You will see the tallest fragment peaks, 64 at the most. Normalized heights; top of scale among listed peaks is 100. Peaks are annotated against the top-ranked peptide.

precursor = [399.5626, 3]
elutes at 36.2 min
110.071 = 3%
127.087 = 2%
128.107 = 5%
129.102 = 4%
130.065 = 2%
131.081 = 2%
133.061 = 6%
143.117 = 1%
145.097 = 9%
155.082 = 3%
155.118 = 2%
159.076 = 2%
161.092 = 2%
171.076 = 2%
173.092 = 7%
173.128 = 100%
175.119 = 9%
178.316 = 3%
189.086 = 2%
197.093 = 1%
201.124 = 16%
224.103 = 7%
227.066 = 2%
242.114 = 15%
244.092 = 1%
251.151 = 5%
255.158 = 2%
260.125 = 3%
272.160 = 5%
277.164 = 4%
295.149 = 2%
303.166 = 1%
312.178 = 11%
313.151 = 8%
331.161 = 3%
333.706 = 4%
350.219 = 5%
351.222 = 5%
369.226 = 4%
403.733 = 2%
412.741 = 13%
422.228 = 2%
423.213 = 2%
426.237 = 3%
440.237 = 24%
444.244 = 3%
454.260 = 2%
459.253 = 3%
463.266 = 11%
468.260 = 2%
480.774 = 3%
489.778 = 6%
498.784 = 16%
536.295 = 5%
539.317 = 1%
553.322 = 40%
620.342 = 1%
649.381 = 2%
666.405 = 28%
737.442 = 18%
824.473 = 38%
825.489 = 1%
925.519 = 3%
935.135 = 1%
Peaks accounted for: 175.119 is y1 +R, 312.178 is y2 +H, 440.237 is y3 +Q, 553.322 is y4 +L, 277.164 is y4 2+, 666.405 is y5 +L, 333.706 is y5 2+, 737.442 is y6 +A, 369.226 is y6 2+, 824.473 is y7 +S, 412.741 is y7 2+, 925.519 is y8 +T, 463.266 is y8 2+, 498.784 is y9 2+ +A, 201.124 is b2 +TV, 272.160 is b3 +A, 295.149 is y2-NH3, 422.228 is y3-H2O, 423.213 is y3-NH3, 536.295 is y4-NH3, 649.381 is y5-NH3, 403.733 is y7-H2O 2+, 454.260 is y8-H2O 2+, 489.778 is y9-H2O 2+, 539.317 is y10-H2O 2+, 173.128 is a2, 131.081 is int(SA-CO), 145.097 is int(AT-CO), 155.082 is int(AT-H2O), 159.076 is int(SA), 161.092 is int(TS-CO), 171.076 is int(TS-H2O), 173.092 is int(AT), 189.086 is int(TS), 242.114 is int(ATS-H2O), 260.125 is int(ATS), 331.161 is int(ATSA), 110.071 is imm H
Assignment: TVATSALLQHR (confidence 99%)
Modified residues: none; Molecular formula: C51H89N17O16; Precursor error: -1.1 ppm; Residues whose order the peaks leave open: T1-V2

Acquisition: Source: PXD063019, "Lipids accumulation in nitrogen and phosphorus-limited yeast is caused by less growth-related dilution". Species listed for the study: Yarrowia lipolytica and Rhodotorula toruloides. Recorded for this sample: strain: IFO0880; material: cells; method: label-free data-dependent acquisition, Orbitrap Fusion Lumos. Proteins were subjected to digestion with trypsin. Peptide fragmentation: HCD.